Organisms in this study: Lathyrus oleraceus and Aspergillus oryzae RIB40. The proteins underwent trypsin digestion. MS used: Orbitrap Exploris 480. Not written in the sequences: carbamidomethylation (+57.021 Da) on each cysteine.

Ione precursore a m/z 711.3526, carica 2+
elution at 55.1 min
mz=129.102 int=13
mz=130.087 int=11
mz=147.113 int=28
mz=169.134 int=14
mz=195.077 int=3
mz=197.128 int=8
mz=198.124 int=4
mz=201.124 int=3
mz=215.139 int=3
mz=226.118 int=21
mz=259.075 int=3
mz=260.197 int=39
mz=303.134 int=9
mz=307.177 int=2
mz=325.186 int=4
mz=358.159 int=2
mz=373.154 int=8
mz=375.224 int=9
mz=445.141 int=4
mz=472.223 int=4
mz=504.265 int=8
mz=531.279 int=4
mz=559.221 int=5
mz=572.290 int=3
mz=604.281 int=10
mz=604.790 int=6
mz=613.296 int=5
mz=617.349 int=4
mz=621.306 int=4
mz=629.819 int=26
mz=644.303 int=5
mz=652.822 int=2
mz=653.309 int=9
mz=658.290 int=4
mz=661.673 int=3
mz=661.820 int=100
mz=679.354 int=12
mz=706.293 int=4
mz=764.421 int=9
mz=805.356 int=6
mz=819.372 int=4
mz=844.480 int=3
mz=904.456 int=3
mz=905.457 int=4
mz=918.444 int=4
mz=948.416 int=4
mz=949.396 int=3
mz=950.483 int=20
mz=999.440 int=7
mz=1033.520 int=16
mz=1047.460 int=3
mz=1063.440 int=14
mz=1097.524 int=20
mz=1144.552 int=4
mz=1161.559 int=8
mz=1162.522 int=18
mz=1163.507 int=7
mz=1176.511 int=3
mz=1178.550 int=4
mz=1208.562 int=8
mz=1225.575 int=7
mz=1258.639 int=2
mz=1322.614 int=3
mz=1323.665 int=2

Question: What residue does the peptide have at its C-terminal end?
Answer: Lysine, written K.

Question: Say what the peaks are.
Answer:
  129.10 y_1-H2O
  130.09 y_1-NH3
  147.11 y_1
  169.13 a_2
  197.13 b_2
  198.12 internal-PQ-CO
  226.12 internal-PQ
  260.20 y_2
  307.18 b_3-H2O
  325.19 b_3
  358.16 internal-LED
  373.15 internal-PQM[Oxidation]
  375.22 y_3
  472.22 b_4
  504.27 y_4
  559.22 internal-PQM[Oxidation]GE
  604.28 y_10-H2O(2+)
  604.79 y_10-NH3(2+)
  613.30 y_10(2+)
  617.35 y_5
  629.82 y_11-CH4SO(2+)
  652.82 y_11-H2O(2+)
  653.31 y_11-NH3(2+)
  658.29 b_6
  661.82 y_11(2+)
  679.35 parent-CH4SO(2+)
  764.42 y_6
  805.36 b_7
  918.44 b_8
  950.48 y_8
  1033.52 y_9-CH4SO
  1097.52 y_9
  1162.52 b_10
  1208.56 y_10-NH3
  1225.58 y_10
  1258.64 y_11-CH4SO
  1322.61 y_11

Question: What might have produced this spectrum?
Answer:
1. VPQM[Oxidation]GEFLEDIK (0.99)

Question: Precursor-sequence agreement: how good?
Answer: The computed m/z is 711.3527; the error is therefore -0.1 ppm.